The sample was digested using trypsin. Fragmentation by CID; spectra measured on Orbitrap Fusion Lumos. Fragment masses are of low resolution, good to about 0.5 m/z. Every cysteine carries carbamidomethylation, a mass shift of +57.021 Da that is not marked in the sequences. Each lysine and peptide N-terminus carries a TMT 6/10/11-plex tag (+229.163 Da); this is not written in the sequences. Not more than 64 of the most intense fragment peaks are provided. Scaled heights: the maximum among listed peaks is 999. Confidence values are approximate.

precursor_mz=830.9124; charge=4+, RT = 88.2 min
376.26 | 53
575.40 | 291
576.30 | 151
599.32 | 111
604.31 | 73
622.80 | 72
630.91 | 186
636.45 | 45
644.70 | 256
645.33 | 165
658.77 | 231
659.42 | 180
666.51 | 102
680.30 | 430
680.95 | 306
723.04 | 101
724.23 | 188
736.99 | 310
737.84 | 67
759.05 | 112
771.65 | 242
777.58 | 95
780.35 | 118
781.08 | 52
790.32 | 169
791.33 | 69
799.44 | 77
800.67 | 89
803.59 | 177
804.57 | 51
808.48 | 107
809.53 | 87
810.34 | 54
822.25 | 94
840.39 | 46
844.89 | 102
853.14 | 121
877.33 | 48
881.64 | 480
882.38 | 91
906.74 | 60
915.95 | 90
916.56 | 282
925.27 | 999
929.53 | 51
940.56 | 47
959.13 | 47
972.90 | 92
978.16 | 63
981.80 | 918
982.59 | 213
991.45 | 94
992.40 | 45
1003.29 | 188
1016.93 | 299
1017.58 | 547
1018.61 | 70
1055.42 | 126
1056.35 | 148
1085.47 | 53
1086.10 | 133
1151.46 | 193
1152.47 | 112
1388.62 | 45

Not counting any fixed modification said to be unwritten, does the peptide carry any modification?
No, none.

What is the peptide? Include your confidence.
CLTGESNCHALSGSTAELREDLDQAK [99%]

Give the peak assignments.
925.27  y15^2
981.80  y16^2
881.64  y14^2
680.30  b10^2
736.99  b11^2
1016.93  y17^2
575.40  y3
644.70  b9^2
1151.46  b8
1003.29  b17^2
724.23  y18^3
803.59  y5
790.32  b5
853.14  y13^2
780.35  b12^2
1152.47  b8 M+1
759.05  y11^2 or b19^3
777.58  y19^3
991.45  b7
604.31  b3
791.33  b5 M+1
978.16  y25^3
906.74  y23^3
376.26  y1
1085.47  y18^2
804.57  y5 M+1
929.53  b16-H2O^2
877.33  b6
992.40  b7 M+1

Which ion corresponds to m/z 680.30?
m/z 680.30 corresponds to b10^2, i.e. the first 10 residues (CLTGESNCHA), charge 2+.

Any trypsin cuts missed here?
The count is 1, after R19.

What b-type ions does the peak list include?
b3, b5, b6, b7, b8, b9, b10, b11, b12 and b17.